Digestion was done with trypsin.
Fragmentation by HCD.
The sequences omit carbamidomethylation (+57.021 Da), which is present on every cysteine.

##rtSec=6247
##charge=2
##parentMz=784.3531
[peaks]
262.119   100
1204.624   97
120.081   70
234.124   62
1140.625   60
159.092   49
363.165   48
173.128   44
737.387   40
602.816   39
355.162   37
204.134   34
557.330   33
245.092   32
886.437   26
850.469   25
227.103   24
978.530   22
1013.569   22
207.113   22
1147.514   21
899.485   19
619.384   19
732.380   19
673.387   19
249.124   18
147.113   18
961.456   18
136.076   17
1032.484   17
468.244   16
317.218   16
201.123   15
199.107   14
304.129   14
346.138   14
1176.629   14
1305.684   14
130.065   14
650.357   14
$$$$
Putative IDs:
#1 SFWDANDGLCLNR, probability 0.80
Fragment annotation:
m/z 732.38: y6
m/z 961.46: y8
m/z 1032.48: y9
m/z 1147.51: y10
m/z 207.11: a2
m/z 120.08: Imm-F
m/z 159.09: Imm-W